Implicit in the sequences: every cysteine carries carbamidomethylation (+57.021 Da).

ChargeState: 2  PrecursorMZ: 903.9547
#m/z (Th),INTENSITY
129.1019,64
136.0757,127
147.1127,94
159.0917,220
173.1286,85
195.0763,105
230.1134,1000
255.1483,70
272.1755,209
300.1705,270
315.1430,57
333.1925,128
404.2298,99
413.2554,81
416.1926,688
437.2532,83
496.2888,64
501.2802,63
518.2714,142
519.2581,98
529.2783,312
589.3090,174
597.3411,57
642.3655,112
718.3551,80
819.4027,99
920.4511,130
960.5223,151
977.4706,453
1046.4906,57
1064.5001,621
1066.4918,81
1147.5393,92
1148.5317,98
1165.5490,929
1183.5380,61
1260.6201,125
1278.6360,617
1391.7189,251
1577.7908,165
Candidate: TQWLLTSGTTEANAWK, 0.99
Chemical formula: C81H123N21O26
Monoisotopic mass: 1805.8948 Da
Precursor error: +0.0 ppm
Intensity explained: 88%
Cleavages seen: 14 of 15
From protein: Streptavidin (P22629)
Protein's organism: Streptomyces avidinii
Observed mass: 1805.895 Da
Specificity: one end was not made by the enzyme
Ions assigned: 129.10 y1-H2O, 147.11 y1, 159.09 immonium W, 230.11 b2, 272.18 WL-CO internal, 300.17 WL internal, 315.14 QW internal, 333.19 y2, 404.23 y3, 413.26 WLL internal, 416.19 b3, 501.28 a4, 518.27 y4, 529.28 b4, 589.31 y5, 642.37 b5, 718.36 y6, 819.40 y7, 920.45 y8, 977.47 y9, 1046.49 y10-H2O, 1064.50 y10, 1147.54 y11-H2O, 1148.53 y11-NH3, 1165.55 y11, 1260.62 y12-H2O, 1278.64 y12, 1391.72 y13, 1577.79 y14

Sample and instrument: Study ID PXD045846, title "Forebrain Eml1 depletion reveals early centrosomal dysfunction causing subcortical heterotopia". Sample: Mus musculus. Sample details: strain: Neuro2A; material: cells; genotype: BioID-EML1 wild type; treatment: biotin; dose: 0.05 mM; extract: streptavidin pull-down of biotinylated proteins. Protein cleavage by trypsin. Mass spectrometer: Q Exactive. Fragmentation method: HCD.